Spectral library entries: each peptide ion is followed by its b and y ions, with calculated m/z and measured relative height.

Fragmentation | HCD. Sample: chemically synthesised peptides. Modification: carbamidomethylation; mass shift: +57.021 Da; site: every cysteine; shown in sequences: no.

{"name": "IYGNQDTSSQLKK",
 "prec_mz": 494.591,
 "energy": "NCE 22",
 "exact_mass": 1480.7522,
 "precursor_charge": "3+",
 "peak_mz": [277.155, 396.235, 517.777, 574.799, 603.310, 684.841, 690.414, 791.462],
 "rel_int": [120, 20, 10, 20, 999, 589, 10, 10],
 "assignment": ["b2", "y7 2+", "y9 2+", "y10 2+", "y11 2+", "y12 2+", "y6", "y7"]}

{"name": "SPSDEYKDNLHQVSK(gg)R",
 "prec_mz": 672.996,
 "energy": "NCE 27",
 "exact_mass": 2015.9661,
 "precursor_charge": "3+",
 "peak_mz": [175.119, 185.092, 272.124, 387.151, 434.741, 504.289, 516.194, 548.305, 603.357, 643.786, 669.865, 707.815, 731.416, 751.397, 815.918, 868.475, 873.432, 916.948, 922.379, 1149.506],
 "rel_int": [50, 230, 70, 70, 220, 170, 70, 150, 340, 330, 160, 240, 539, 260, 230, 150, 370, 999, 60, 90],
 "assignment": ["y1", "b2", "b3", "b4", "y6 2+", "y3", "b5", "y8 2+", "y4", "b11 2+", "y10 2+", "b12 2+", "y5", "y11 2+", "y12 2+", "y6", "y13 2+", "y14 2+", "b8", "b10"]}

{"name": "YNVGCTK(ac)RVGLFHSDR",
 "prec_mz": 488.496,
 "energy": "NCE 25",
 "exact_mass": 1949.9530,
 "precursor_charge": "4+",
 "peak_mz": [175.119, 257.622, 278.114, 331.156, 377.182, 453.249, 506.593, 514.237, 525.601, 543.794, 558.623, 596.637, 628.847, 661.305, 679.370, 759.386, 774.389, 787.898, 831.411],
 "rel_int": [30, 40, 360, 30, 80, 70, 190, 70, 969, 20, 999, 260, 40, 40, 120, 70, 10, 360, 20],
 "assignment": ["y1", "y4 2+", "b2", "y5 2+", "b3", "y11 3+", "y12 3+", "y4", "y13 3+", "y9 2+", "y14 3+", "y15 3+", "y10 2+", "y5", "y11 2+", "y12 2+", "y6", "y13 2+", "y7"]}

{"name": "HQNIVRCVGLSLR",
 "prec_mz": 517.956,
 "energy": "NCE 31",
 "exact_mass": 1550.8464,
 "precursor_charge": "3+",
 "peak_mz": [175.119, 266.125, 374.714, 375.235, 380.168, 454.730, 480.774, 493.252, 504.264, 530.308, 532.775, 545.341, 586.850, 589.317, 592.320, 632.833, 643.872, 689.375, 707.901, 804.440],
 "rel_int": [120, 130, 30, 20, 10, 20, 30, 30, 30, 50, 30, 90, 70, 30, 20, 60, 719, 10, 999, 40],
 "assignment": ["y1", "b2", "b6 2+", "y3", "b3", "b7 2+", "y8 2+", "b4", "b8 2+", "y9 2+", "b9 2+", "y5", "y10 2+", "b10 2+", "b5", "b11 2+", "y11 2+", "b12 2+", "y12 2+", "y7"]}

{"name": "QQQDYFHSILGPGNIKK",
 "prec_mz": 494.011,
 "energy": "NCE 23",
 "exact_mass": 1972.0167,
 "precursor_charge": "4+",
 "peak_mz": [147.113, 251.671, 257.124, 275.208, 328.708, 357.219, 388.292, 388.568, 413.761, 437.591, 470.303, 474.204, 491.945, 500.210, 502.335, 513.819, 517.720, 530.288, 559.356, 572.974, 574.262, 582.348, 609.644, 630.804, 655.883, 656.409, 659.315, 713.430, 737.414, 794.928, 826.515],
 "rel_int": [148, 25, 136, 25, 579, 456, 49, 185, 234, 370, 37, 62, 876, 25, 111, 234, 74, 999, 296, 530, 136, 210, 111, 25, 111, 284, 222, 370, 25, 25, 86],
 "assignment": ["y1", "y4 2+", "b2", "y2", "y6 2+", "y7 2+", "y3", "y11 3+", "y8 2+", "y12 3+", "y9 2+", "b7 2+", "y13 3+", "b4", "y4", "y10 2+", "b8 2+", "y14 3+", "y5", "y15 3+", "b9 2+", "y11 2+", "b16 3+", "b10 2+", "y12 2+", "y6", "b11 2+", "y7", "y13 2+", "y14 2+", "y8"]}

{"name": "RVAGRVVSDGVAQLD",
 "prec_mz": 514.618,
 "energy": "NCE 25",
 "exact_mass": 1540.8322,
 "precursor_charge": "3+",
 "peak_mz": [134.045, 247.129, 470.770, 499.281, 548.815, 584.333, 648.363, 704.905],
 "rel_int": [40, 140, 40, 40, 330, 290, 999, 50],
 "assignment": ["y1", "y2", "b9 2+", "b10 2+", "b11 2+", "b12 2+", "b13 2+", "b14 2+"]}

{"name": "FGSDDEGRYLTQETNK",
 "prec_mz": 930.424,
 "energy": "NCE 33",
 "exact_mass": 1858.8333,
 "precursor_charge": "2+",
 "peak_mz": [147.113, 205.097, 261.156, 362.203, 491.246, 522.183, 619.305, 669.836, 685.305, 720.352, 727.350, 828.379, 856.890, 864.348, 1027.412, 1140.496, 1209.622, 1241.543, 1369.602, 1498.645, 1599.692],
 "rel_int": [564, 341, 999, 858, 294, 329, 176, 623, 212, 540, 270, 223, 247, 306, 200, 694, 188, 376, 411, 599, 294],
 "assignment": ["y1", "b2", "y2", "y3", "y4", "b5", "y5", "y11 2+", "b12 2+", "y6", "y12 2+", "y14 2+", "y15 2+", "b8", "b9", "b10", "y10", "b11", "b12", "b13", "b14"]}

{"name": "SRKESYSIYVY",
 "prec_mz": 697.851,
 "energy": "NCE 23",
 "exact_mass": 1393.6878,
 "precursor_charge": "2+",
 "peak_mz": [182.081, 244.140, 281.150, 444.213, 476.248, 557.780, 588.310, 607.314, 751.373, 838.405, 951.489, 1114.553, 1213.621],
 "rel_int": [50, 10, 160, 60, 70, 480, 10, 999, 40, 30, 180, 200, 40],
 "assignment": ["y1", "b2", "y2", "y3", "b8 2+", "b9 2+", "b5", "b10 2+", "b6", "b7", "b8", "b9", "b10"]}

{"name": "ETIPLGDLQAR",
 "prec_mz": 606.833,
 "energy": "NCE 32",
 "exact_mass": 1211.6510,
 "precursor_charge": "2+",
 "peak_mz": [175.119, 231.098, 374.215, 435.246, 487.299, 491.788, 602.326, 659.347, 772.431, 869.484, 982.568],
 "rel_int": [20, 120, 20, 440, 100, 30, 30, 360, 170, 999, 30],
 "assignment": ["y1", "b2", "y3", "y8 2+", "y4", "y9 2+", "y5", "y6", "y7", "y8", "y9"]}

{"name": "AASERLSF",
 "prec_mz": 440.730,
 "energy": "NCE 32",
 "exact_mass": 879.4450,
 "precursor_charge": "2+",
 "peak_mz": [143.081, 166.086, 230.114, 253.118, 515.257, 522.303, 628.341, 651.346, 715.373, 738.378, 809.415],
 "rel_int": [230, 170, 20, 70, 70, 90, 20, 120, 50, 999, 200],
 "assignment": ["b2", "y1", "b3", "y2", "b5", "y4", "b6", "y5", "b7", "y6", "y7"]}